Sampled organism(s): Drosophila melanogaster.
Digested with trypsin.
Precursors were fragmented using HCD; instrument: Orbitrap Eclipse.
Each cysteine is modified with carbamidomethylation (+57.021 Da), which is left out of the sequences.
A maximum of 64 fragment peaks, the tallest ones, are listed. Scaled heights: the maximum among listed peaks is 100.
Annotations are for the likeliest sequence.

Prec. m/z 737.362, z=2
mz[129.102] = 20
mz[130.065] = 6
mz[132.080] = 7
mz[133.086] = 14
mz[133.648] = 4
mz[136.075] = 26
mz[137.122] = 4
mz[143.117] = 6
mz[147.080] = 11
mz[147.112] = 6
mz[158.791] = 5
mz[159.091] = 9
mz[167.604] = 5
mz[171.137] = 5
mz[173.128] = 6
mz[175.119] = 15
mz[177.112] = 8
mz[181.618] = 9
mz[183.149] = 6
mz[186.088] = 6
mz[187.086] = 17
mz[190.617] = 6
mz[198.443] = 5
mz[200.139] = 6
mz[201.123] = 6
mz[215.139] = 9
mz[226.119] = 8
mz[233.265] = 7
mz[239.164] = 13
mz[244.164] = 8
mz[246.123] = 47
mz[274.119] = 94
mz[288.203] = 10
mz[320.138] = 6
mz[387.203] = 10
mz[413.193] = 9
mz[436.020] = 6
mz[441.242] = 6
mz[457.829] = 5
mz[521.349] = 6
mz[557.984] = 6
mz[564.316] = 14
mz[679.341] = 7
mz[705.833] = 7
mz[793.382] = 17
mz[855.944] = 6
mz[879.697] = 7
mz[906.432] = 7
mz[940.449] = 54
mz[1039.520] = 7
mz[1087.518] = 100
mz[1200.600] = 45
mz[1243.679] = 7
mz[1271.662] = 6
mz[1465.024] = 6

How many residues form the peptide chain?
Its length is 11 residues.

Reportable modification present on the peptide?
No reportable modification.

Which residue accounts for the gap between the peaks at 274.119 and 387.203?
A gap of 113.084 fits leucine or isoleucine (L/I), residue mass 113.084.

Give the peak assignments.
175.119 -> y1, 288.203 -> y2, 564.316 -> y4, 679.341 -> y5, 793.382 -> y6, 940.449 -> y7, 1087.518 -> y8, 1200.600 -> y9, 274.119 -> b2, 387.203 -> b3, 246.123 -> a2, 159.091 -> imm W

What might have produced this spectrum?
SWIFFNDFELR
ID confidence: firm